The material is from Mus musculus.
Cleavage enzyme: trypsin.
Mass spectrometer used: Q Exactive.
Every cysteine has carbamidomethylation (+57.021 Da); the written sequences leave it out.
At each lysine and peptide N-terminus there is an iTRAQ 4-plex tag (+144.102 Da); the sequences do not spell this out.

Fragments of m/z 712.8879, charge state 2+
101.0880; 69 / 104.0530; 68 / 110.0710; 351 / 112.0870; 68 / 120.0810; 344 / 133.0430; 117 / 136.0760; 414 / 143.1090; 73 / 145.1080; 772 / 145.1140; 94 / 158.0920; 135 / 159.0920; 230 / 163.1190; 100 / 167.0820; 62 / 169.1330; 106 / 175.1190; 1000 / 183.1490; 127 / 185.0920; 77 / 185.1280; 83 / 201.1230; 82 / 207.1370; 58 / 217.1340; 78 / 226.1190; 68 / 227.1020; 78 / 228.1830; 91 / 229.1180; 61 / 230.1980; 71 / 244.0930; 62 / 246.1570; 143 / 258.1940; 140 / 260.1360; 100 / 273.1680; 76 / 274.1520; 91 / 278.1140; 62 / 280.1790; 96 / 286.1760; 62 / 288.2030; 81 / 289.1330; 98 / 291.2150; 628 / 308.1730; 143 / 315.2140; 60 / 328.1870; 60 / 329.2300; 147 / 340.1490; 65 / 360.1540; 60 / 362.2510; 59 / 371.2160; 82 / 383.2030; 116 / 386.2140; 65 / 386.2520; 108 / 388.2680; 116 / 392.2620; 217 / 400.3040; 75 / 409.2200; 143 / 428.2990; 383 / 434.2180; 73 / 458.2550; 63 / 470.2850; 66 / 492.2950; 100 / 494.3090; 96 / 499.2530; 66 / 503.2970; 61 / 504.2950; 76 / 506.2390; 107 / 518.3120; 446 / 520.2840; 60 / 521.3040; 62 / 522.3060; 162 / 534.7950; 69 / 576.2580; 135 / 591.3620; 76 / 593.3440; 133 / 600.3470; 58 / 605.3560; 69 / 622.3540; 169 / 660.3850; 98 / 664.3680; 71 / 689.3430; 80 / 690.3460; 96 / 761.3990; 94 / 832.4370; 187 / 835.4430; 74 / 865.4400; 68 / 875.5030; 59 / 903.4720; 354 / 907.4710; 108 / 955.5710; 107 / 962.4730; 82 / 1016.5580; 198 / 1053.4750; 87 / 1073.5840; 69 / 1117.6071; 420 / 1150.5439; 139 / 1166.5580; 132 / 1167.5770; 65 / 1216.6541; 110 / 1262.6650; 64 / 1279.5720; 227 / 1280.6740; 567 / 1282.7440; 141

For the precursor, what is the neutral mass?
First m/z − 1.00728, then × 2: 1423.761 Da.

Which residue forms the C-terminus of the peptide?
R, arginine.

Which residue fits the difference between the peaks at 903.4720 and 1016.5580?
The spacing comes out at 113.0860. That corresponds to leucine or isoleucine (L/I), residue mass 113.0841.

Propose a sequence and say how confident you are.
  YTLAAQDLVMR	99%

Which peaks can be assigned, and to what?
175.1190 [y1] | 145.1080 [intact tag] | 518.3120 [y4] | 1117.6071 [y10] | 136.0760 [imm. Y] | 903.4720 [y8] | 1016.5580 [y9] | 832.4370 [y7] | 522.3060 [b3] | 409.2200 [b2] | 308.1730 [b1] | 158.0920 [y1-NH3] | 593.3440 [b4] | 907.4710 [b7] | 289.1330 [y2-NH3] | 494.3090 [a3] | 280.1790 [a1] | 761.3990 [y6] | 504.2950 [b3-H2O] | 104.0530 [imm. M] | 112.0870 [imm. R-NH3] | 286.1760 [internal TLA] | 328.1870 [internal DLV]